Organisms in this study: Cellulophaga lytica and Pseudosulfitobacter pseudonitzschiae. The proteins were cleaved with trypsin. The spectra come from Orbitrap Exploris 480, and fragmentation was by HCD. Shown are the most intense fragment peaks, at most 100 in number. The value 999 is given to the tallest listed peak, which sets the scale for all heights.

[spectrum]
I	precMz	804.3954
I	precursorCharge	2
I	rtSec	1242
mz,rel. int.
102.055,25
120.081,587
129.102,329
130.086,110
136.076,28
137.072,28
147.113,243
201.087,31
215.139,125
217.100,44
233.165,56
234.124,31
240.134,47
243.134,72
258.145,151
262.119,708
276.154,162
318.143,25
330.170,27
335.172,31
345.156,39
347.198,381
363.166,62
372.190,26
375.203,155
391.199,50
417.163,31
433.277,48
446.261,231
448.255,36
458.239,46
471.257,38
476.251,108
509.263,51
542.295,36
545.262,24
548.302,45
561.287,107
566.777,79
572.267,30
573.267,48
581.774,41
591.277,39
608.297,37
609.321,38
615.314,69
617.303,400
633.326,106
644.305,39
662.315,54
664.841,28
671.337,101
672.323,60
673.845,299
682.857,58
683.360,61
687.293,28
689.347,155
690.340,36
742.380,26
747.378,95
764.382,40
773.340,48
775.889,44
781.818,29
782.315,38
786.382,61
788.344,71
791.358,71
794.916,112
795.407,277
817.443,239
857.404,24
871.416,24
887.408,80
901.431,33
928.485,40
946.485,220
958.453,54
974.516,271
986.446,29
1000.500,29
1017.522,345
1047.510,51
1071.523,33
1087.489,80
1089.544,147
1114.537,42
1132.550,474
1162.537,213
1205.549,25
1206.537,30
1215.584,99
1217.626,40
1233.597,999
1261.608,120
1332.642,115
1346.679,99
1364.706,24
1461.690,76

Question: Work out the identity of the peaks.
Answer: 147.113: y1 +K, 276.154: y2 +E, 446.261: y4 +VA, 561.287: y5 +D, 689.347: y6 +Q, 817.443: y7 +K, 946.485: y8 +E, 1017.522: y9 +A, 509.263: y9 2+, 1132.550: y10 +D, 566.777: y10 2+, 1233.597: y11 +T, 617.303: y11 2+, 1346.679: y12 +I, 673.845: y12 2+, 747.378: y13 2+ +F, 775.889: y14 2+ +G, 262.119: b3 +GGF, 375.203: b4 +I, 476.251: b5 +T, 591.277: b6 +D, 662.315: b7 +A, 791.358: b8 +E, 1047.510: b10 +KQ, 1162.537: b11 +D, 581.774: b11 2+, 1261.608: b12 +V, 1332.642: b13 +A, 1461.690: b14 +E, 129.102: y1-H2O, 130.086: y1-NH3, 258.145: y2-H2O, 330.170: y3-NH3, 671.337: y6-H2O, 672.323: y6-NH3, 1000.500: y9-NH3, 1114.537: y10-H2O, 1215.584: y11-H2O, 608.297: y11-H2O 2+, 664.841: y12-H2O 2+, 458.239: b5-H2O, 573.267: b6-H2O, 644.305: b7-H2O, 773.340: b8-H2O, 234.124: a3, 448.255: a5, 201.087: int AE, 215.139: int IT, 372.190: int KQD, 417.163: int TDAE, 471.257: int KQDV, 102.055: Imm-E, 120.081: Imm-F

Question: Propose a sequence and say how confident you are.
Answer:
* GGFITDAEKQDVAEK	probable, 90%
Probable co-eluting peptide: EIFKDPITDDGTKK (2+, m/z 803.92): 243.134: b2, 433.277: y4, 548.302: y5, 633.326: b5, 764.382: y7, 974.516: y9, 1089.544: y10, 1364.706: y12